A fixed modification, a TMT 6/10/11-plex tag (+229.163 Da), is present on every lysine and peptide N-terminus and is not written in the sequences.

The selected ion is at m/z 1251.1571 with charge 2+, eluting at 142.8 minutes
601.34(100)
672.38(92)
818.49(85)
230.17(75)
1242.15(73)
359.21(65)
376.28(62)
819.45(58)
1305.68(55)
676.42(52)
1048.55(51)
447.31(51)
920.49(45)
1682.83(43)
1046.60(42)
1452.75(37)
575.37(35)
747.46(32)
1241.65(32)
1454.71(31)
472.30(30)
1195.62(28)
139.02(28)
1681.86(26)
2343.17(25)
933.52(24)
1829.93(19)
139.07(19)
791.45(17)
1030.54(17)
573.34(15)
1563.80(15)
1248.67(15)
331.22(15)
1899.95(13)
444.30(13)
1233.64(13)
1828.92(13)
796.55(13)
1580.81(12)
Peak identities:
230.17,whole tag
331.22,a1
359.21,b1
376.28,y1
444.30,a2
447.31,y2
472.30,b2
573.34,a3
575.37,y3
601.34,b3
672.38,b4
676.42,y4
747.46,y5
791.45,a5
818.49,y6
819.45,b5
920.49,b6
933.52,y7
1030.54,b7-18
1046.60,y8
1048.55,b7
1195.62,b8
1241.65,precursor-18(2+)
1242.15,precursor-17(2+)
1248.67,y10
1305.68,y11
1452.75,y12
1454.71,b11
1563.80,y13-17
1580.81,y13
1681.86,y14
1828.92,y15
1829.93,y15 M+1
1899.95,y16
Top candidate: ELEAFTQFGSDLDAATQAK via the M+1 peak, probability 99%
Monoisotopic mass: 2499.2899 Da
Protein match: ATP synthase subunit alpha (atpA, A0AAP8J1P8)
Protein positions: 391-409
Organism: Lacticaseibacillus rhamnosus
Stretches of unproven order: S10-D11

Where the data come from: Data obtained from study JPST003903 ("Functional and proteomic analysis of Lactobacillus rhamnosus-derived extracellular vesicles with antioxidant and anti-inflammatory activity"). Sampled organism(s): Lacticaseibacillus rhamnosus. The sample: strain: BS-Pro-8 (KCTC 15876BP); material: bacterial vesicles (extracellular vesicles and cell-derived vesicles, pooled); method: TMT 6-plex, nano-LC C18, Orbitrap Exploris 480; tmt channels: extracellular vesicles and cell-derived vesicles. For digestion, trypsin was used. For these spectra the fragmentation method was HCD.